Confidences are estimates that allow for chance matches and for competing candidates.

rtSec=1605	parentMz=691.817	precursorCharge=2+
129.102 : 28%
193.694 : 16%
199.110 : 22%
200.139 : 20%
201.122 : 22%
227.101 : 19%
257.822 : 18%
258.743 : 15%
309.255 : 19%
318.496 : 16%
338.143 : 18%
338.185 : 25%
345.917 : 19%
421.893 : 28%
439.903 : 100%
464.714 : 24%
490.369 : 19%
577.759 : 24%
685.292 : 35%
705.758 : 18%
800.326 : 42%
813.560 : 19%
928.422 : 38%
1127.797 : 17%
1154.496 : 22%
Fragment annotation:
201.122 → a2
338.185 → y2
464.714 → y7(2+)
577.759 → y9(2+)
685.292 → y5
800.326 → y6
928.422 → y7
1154.496 → y9
Sequence: DIPEKDMSEYR (confidence 99%)
PTMs: none | Formula: C58H91N15O22S | Theoretical neutral mass: 1381.6184 Da | Intensity explained: 36% | Bond coverage: 5 of 10 | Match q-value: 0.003 | Species: Plasmodium falciparum | Neutral mass: 1381.619 Da

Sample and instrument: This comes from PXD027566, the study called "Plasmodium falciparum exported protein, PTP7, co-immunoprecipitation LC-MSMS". The sample material stems from Plasmodium falciparum 3D7. Sample details: material: infected red blood cells, mid-trophozoite stage; genotype: PTP7-GFP endogenous tag; treatment: GFP-Trap pull-down of PTP7-GFP; time: mid-trophozoite stage; medium: RPMI 1640 with human serum and AlbuMAX II, human red blood cells; extract: co-immunoprecipitation eluate (GFP-Trap). Digestion protease: trypsin. Measured on Q Exactive HF.